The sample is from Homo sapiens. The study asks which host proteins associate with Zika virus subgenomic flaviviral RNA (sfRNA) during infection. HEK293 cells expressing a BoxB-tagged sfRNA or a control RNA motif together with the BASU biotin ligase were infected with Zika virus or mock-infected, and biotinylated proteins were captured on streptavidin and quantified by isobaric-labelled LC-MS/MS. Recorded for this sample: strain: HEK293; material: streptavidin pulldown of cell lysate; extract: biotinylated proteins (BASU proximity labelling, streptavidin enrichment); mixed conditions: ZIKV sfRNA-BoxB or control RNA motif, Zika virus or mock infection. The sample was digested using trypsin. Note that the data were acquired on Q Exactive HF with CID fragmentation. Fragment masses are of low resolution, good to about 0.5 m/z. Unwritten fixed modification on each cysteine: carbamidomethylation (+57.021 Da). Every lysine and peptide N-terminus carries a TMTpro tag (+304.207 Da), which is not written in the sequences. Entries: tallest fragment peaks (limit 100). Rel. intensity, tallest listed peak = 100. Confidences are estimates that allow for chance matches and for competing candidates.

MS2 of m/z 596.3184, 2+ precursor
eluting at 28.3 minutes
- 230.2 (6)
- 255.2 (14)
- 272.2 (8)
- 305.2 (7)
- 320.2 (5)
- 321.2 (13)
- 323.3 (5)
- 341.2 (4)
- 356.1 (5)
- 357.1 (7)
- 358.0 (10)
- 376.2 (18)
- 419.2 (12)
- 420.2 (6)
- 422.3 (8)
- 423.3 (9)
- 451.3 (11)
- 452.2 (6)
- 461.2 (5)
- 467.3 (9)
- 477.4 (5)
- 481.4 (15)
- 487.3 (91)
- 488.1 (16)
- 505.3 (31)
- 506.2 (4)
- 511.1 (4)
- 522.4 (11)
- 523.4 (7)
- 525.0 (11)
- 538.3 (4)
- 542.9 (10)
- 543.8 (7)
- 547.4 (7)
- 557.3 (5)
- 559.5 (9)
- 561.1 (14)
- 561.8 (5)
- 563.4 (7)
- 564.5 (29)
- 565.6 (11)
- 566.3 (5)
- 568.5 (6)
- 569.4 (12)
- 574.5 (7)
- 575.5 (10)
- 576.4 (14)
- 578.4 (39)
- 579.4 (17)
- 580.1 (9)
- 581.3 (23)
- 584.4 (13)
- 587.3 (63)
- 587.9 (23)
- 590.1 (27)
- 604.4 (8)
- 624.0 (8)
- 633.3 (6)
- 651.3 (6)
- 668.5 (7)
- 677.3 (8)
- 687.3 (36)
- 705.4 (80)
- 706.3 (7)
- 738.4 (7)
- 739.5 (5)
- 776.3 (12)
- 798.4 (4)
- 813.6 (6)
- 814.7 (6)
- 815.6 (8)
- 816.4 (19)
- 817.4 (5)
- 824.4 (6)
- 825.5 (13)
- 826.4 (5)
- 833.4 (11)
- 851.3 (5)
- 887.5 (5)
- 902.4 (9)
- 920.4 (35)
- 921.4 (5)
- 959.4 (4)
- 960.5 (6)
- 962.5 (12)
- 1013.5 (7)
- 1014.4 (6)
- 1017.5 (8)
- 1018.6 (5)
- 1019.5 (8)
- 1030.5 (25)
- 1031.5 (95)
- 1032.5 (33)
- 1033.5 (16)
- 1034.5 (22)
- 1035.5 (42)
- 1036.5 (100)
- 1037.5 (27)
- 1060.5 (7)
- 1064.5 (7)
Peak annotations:
255.2: y2-NH3
272.2: y2
341.2: y3-H2O
376.2: b1
477.4: a2
487.3: y5
488.1: y5 M+1
505.3: b2
506.2: b2 M+1
576.4: b3
587.3: prec-H2O^2
677.3: a4
687.3: y7
705.4: b4
706.3: b4 M+1
776.3: b5
798.4: y8-H2O
816.4: y8
817.4: y8 M+1
833.4: b6
902.4: b7-H2O
920.4: b7
921.4: b7 M+1
1017.5: b8
1018.6: b8 M+1
Potential peptides: {"AEAEAGSPR": "99%"}
Modifications: only the fixed ones
Calculated mass: 1190.6216 Da
Cleavages seen: 8 of 8
From protein: Epiplakin (EPPK1, P58107)
Taxon: Homo sapiens
Neutral mass: 1190.622 Da